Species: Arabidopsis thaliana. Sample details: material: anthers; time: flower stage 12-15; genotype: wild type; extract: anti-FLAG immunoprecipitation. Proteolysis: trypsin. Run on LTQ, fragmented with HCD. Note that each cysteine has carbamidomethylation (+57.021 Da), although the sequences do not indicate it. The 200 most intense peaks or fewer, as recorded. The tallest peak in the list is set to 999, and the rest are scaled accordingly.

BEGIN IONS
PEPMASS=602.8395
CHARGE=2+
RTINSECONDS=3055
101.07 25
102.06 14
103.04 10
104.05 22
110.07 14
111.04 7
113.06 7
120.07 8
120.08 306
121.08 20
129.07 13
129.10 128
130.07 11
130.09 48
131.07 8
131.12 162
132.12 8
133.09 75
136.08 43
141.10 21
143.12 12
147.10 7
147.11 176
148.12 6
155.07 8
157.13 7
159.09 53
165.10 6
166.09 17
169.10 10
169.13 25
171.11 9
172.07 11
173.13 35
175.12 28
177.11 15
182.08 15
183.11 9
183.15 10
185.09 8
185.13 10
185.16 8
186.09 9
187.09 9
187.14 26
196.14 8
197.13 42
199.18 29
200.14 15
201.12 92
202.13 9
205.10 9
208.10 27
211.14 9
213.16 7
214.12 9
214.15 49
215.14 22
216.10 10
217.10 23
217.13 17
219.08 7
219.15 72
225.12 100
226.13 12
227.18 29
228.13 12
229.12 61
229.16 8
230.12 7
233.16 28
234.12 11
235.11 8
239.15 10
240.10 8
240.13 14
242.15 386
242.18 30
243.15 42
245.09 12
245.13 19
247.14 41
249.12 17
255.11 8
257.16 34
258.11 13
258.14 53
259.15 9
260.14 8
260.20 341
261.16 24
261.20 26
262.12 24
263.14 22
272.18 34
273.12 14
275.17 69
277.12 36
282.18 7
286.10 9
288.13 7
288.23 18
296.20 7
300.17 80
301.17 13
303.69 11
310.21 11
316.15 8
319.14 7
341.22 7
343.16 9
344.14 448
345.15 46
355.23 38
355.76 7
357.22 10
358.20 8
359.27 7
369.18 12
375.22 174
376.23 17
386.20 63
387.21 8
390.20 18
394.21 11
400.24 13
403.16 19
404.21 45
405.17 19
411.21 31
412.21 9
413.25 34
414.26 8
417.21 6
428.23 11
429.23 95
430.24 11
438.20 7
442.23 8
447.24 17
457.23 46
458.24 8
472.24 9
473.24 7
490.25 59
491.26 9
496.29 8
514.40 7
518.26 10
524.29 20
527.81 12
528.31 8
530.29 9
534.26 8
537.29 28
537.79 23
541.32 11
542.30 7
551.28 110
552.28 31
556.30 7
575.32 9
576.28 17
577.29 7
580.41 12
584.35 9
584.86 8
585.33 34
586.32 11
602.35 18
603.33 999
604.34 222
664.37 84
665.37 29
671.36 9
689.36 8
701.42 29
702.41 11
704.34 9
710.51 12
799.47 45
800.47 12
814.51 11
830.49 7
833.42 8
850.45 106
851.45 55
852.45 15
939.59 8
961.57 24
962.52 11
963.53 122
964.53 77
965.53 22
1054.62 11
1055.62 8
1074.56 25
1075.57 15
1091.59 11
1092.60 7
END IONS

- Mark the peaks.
  y1 +K	147.11
y2 +Q	275.17
y3 +E	404.21
y4 +F	551.28
y5 +L	664.37
y6 +W	850.45
y7 +I	963.53
y8 +Q	1091.59
b2 +IQ	242.15
b3 +I	355.23
b4 +W	541.32
y1-18	129.10
y1-17	130.09
y2-18	257.16
y2-17	258.14
y3-18	386.20
y4-17	534.26
y6-17	833.42
y6-17^2	417.21
y8-17	1074.56
y8-18^2	537.29
b2-17	225.12
a2	214.15
int LFE	390.20
int IWL	413.25
int QIW	428.23
int WLF	447.24
int LFEQ	518.26
immonium Q	101.07
immonium E	102.06
immonium F	120.08
immonium W	159.09
immonium F iso1	121.08
y1 iso1	148.12
b2-17 iso1	226.13
b2 iso1	243.15
y2-17 iso1	259.15
y3-18 iso1	387.21
int IWL iso1	414.26
y8-18^2 iso1	537.79
y4 iso1	552.28
y5 iso1	665.37
y6 iso1	851.45
y6 iso2	852.45
y7 iso1	964.53
y7 iso2	965.53
y8-17 iso1	1075.57
y8 iso1	1092.60

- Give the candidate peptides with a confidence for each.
  IQIWLFEQK 0.99

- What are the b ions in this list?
  b2, b3 and b4.